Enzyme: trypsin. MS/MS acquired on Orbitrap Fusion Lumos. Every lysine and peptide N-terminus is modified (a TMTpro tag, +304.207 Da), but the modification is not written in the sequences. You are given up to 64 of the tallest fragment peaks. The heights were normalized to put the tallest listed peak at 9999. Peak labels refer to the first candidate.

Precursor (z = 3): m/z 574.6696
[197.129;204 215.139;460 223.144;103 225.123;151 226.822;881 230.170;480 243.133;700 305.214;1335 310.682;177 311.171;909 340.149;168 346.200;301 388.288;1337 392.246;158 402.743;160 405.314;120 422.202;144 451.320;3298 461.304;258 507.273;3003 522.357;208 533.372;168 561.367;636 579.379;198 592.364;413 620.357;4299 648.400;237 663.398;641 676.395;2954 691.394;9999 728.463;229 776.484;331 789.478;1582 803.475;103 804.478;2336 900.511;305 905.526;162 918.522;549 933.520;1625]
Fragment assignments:
451.32 → y1
522.36 → y2
579.38 → y3
676.40 → y4
789.48 → y5
918.52 → y6
392.25 → b1
507.27 → b2
620.36 → b3
691.39 → b4
804.48 → b5
933.52 → b6
561.37 → y3-H2O
900.51 → y6-H2O
592.36 → a3
663.40 → a4
776.48 → a5
905.53 → a6
215.14 → LE-CO internal
225.12 → LE-H2O internal
243.13 → LE internal
340.15 → ELD[Dehydrated] internal
305.21 → intact tag
Likeliest peptide: SDLALELD[Dehydrated]GAK, probability 0.90
Formula: C64[13C]14H130N14[15N]4O24; Monoisotopic mass: 1720.9856 Da; Precursor error: +0.8 ppm; Share of listed intensity explained: 86%; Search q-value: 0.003